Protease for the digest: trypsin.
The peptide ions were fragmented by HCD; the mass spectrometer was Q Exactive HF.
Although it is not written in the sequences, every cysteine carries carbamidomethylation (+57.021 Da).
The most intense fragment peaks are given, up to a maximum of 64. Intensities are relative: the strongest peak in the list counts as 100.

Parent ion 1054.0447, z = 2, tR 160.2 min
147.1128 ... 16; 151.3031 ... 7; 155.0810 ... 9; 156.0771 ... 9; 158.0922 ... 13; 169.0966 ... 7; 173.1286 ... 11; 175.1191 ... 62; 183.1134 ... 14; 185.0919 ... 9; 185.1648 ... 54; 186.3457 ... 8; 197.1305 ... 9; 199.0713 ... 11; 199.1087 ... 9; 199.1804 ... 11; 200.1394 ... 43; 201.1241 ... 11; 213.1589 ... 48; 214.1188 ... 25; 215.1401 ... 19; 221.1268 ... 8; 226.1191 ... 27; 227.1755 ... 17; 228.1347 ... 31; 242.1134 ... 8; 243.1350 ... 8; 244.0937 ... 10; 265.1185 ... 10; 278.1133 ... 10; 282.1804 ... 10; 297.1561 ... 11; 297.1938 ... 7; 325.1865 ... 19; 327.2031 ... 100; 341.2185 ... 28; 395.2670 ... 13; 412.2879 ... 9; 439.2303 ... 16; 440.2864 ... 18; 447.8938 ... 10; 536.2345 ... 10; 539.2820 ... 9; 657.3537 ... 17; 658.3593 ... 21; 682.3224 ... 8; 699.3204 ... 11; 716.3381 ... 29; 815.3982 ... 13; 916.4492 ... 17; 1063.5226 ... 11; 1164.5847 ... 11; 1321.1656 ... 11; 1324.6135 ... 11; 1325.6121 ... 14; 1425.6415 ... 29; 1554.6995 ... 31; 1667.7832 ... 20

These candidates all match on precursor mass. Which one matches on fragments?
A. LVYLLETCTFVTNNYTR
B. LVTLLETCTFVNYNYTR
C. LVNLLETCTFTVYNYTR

Selected: C, LVNLLETCTFTVYNYTR. Match counts for b and y ions: 3 for A, 4 for B and 14 for C.

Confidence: good
Marked peaks:
- y1-NH3, 158.0922
- int. TV-CO, 173.1286
- y1, 175.1191
- int. TV-H2O, 183.1134
- a2, 185.1648
- int. LL-CO, 199.1804
- int. NL-CO, 200.1394
- int. TV, 201.1241
- b2, 213.1589
- int. VN, 214.1188
- int. LE-CO, 215.1401
- int. LL, 227.1755
- int. NL, 228.1347
- int. LE, 243.1350
- int. YT, 265.1185
- int. YN, 278.1133
- b3, 327.2031
- int. NLL, 341.2185
- y3, 439.2303
- b4, 440.2864
- y5-NH3, 699.3204
- y5, 716.3381
- y6, 815.3982
- y7, 916.4492
- y8, 1063.5226
- y9, 1164.5847
- y10, 1324.6135
- y10 isotope, 1325.6121
- y11, 1425.6415
- y12, 1554.6995
- y13, 1667.7832